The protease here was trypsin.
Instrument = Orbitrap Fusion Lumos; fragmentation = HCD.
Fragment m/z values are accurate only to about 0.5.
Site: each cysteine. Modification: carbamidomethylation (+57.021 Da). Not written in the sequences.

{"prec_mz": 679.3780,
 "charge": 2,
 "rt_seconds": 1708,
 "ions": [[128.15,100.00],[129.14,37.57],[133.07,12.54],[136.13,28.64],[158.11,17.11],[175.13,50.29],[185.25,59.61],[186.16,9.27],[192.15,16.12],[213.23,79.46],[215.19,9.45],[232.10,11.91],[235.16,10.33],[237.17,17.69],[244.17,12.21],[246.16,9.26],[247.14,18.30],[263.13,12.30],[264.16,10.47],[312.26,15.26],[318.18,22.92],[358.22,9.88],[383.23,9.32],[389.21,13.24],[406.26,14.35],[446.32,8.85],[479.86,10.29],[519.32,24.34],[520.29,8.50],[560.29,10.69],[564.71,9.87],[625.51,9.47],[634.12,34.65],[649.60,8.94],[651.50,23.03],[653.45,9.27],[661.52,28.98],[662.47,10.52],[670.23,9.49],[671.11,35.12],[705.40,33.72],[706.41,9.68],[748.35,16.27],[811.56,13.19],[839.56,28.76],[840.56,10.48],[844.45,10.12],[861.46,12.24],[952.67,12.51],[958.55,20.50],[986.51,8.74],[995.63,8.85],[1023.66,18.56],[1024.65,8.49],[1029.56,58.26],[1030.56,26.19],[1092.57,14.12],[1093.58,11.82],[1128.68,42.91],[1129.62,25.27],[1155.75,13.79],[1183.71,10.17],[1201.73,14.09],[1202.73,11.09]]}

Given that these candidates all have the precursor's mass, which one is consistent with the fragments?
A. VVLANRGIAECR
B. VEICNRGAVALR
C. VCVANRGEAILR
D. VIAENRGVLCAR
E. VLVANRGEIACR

E: VLVANRGEIACR. The b and y ions that match come to 8 for A, 3 for B, 2 for C, 8 for D and 13 for E.

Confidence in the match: firm
Marked peaks:
213.23,b2
185.25,a2
1029.56,y9-NH3
175.13,y1
705.40,y6
839.56,b8
1030.56,y9-NH3+i
519.32,y4
318.18,y2-NH3
958.55,y8-NH3
1023.66,b10
158.11,y1-NH3
312.26,b3
406.26,y3
389.21,y3-NH3
811.56,a8
952.67,b9
861.46,y7
840.56,b8+i
1183.71,b11
844.45,y7-NH3
706.41,y6+i
625.51,a6
383.23,b4
653.45,b6
995.63,a10
520.29,y4+i
1024.65,b10+i